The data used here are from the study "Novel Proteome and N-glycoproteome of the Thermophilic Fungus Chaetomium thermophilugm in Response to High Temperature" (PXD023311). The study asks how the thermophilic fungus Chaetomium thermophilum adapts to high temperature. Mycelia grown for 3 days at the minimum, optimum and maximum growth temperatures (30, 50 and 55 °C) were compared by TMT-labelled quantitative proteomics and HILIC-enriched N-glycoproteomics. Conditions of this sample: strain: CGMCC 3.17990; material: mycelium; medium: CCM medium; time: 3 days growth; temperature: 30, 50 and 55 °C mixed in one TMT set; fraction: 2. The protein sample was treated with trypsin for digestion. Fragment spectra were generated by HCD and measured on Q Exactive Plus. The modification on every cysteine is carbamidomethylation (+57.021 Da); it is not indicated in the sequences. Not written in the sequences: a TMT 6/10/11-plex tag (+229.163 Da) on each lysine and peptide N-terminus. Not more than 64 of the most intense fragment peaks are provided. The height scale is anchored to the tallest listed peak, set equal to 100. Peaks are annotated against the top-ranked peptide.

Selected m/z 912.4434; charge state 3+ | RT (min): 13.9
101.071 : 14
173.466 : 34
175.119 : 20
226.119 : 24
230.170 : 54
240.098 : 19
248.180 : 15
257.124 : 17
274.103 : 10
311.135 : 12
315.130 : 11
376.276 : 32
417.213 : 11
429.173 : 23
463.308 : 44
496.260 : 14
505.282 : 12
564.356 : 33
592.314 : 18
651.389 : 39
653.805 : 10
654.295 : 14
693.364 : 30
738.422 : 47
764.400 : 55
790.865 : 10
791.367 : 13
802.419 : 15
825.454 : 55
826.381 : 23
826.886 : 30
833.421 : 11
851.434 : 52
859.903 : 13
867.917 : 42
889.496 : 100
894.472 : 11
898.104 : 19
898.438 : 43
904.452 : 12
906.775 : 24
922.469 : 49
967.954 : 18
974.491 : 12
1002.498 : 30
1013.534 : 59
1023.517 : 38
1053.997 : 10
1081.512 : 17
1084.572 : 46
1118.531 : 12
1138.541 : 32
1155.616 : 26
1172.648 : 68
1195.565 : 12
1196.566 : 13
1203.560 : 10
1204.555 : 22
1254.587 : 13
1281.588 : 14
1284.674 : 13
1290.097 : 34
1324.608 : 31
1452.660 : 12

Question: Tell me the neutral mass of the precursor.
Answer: Evaluating 3 × (m/z − 1.00728) gives 2734.308 Da.

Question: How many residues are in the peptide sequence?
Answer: It contains 24 residues.

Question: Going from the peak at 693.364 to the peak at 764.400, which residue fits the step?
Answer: Gap of 71.036 observed, consistent with residue mass 71.037 for alanine (A).

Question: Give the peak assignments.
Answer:
y1 +K	376.28
y2 +S	463.31
y3 +T	564.36
y4 +S	651.39
y5 +S	738.42
y6 +S	825.45
y8 +TS	1013.53
y9 +A	1084.57
y10 +A	1155.62
b3 +SST	505.28
b4 +S	592.31
b5 +T	693.36
b6 +A	764.40
b7 +S	851.43
b8 +A	922.47
b9 +T	1023.52
b10 +N(deam)	1138.54
b11 +G	1195.57
b12 +E	1324.61
b13 +Q	1452.66
y7-18	894.47
y16-18^2	898.44
b7-18	833.42
b8-18	904.45
p-17^3	906.78
internal QQ	257.12
internal TN(deam)G	274.10
internal GEQ	315.13
immonium Q	101.07
intact tag	230.17
b11 13C	1196.57

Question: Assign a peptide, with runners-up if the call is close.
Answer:
* SSTSTASATN(deam)GEQQAATSSSSTSK (confident)